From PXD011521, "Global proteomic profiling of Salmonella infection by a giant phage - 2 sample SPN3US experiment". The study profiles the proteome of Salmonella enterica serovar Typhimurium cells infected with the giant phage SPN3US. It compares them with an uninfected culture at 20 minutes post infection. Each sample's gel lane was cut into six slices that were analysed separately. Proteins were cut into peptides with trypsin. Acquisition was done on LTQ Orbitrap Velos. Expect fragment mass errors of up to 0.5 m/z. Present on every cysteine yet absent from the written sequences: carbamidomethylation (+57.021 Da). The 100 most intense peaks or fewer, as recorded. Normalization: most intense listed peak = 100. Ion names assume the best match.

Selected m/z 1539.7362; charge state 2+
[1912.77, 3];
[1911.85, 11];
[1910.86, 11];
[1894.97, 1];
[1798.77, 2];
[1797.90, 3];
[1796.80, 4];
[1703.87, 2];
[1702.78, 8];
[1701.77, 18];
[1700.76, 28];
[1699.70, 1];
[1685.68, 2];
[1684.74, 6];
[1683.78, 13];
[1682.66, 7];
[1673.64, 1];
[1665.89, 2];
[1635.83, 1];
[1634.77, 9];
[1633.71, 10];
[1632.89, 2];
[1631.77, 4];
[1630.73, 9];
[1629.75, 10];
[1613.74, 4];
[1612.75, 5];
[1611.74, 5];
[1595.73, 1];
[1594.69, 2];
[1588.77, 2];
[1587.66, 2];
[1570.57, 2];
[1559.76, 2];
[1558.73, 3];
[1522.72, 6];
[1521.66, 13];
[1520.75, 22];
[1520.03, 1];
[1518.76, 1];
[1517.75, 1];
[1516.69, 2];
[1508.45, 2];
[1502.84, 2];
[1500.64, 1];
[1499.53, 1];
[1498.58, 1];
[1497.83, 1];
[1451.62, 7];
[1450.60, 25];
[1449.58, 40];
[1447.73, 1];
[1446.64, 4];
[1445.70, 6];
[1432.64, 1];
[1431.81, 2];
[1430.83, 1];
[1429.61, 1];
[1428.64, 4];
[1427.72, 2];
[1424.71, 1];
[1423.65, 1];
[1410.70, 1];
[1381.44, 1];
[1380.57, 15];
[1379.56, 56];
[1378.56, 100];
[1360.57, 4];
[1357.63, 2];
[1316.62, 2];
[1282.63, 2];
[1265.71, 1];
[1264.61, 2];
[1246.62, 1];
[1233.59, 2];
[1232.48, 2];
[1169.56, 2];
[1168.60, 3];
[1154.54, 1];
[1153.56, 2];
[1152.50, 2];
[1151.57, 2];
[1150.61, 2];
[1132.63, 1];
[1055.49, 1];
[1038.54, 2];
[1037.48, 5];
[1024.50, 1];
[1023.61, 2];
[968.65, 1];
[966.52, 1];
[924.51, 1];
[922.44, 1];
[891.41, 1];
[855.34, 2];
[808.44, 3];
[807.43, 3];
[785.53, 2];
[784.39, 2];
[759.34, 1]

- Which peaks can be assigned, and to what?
  - y7, 807.43
- y9, 1023.61
- y10, 1152.50
- y12, 1378.56
- y13, 1449.58
- y14, 1520.75
- y15, 1633.71
- y16, 1796.80
- y17, 1910.86
- b11, 1168.60
- b12, 1282.63
- b13, 1445.70
- b14, 1558.73
- b15, 1629.75
- b16, 1700.76
- y12-H2O, 1360.57
- b10-H2O, 1037.48
- b13-NH3, 1428.64
- b15-H2O, 1611.74
- b16-H2O, 1682.66
- b16-NH3, 1683.78
- y9 isotope, 1024.50
- b10-H2O isotope, 1038.54
- y10 isotope, 1153.56
- b11 isotope, 1169.56
- y12 isotope, 1379.56
- b13-NH3 isotope, 1429.61
- b13 isotope, 1446.64
- y13 isotope, 1450.60
- y14 isotope, 1521.66
- b14 isotope, 1559.76
- b15 isotope, 1630.73
- y15 isotope, 1634.77
- b16-NH3 isotope, 1684.74
- b16 isotope, 1701.77
- y17 isotope, 1911.85

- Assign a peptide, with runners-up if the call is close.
  AIYDSAYASLINYLAAPEETDGFDDLIK, almost certain, 99%

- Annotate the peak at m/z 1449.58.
  Ion: y13. m/z: 1449.58. Corresponds to the last 13 residues (APEETDGFDDLIK), charge 1+.

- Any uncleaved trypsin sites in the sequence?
  Zero.